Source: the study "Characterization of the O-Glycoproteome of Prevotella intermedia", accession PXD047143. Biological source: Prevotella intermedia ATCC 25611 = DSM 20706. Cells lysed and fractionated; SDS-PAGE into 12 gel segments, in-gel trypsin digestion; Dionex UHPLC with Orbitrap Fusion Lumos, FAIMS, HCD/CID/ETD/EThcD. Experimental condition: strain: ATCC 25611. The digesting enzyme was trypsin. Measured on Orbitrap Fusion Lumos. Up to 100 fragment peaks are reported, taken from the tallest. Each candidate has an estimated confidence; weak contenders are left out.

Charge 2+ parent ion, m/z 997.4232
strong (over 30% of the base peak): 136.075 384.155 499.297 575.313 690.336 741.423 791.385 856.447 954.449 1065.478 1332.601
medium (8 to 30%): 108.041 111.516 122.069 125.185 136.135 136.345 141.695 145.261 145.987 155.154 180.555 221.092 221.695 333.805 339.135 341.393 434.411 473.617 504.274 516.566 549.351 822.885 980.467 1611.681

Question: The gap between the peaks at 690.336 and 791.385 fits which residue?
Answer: It works out to 101.049, which fits threonine (T) (residue mass 101.048).

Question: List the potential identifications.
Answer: YGYYDSYQYTDASGNVK
Conf.: 0.99

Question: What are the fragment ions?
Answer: 136.075 immonium Y; 954.449 y9; 1065.478 y10-17; 575.313 y6; 791.385 y8; 384.155 b3; 690.336 y7; 1332.601 y12; 221.092 b2; 504.274 y5

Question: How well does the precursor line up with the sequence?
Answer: Since the calculated m/z is 997.4262, the error works out to -3.0 ppm.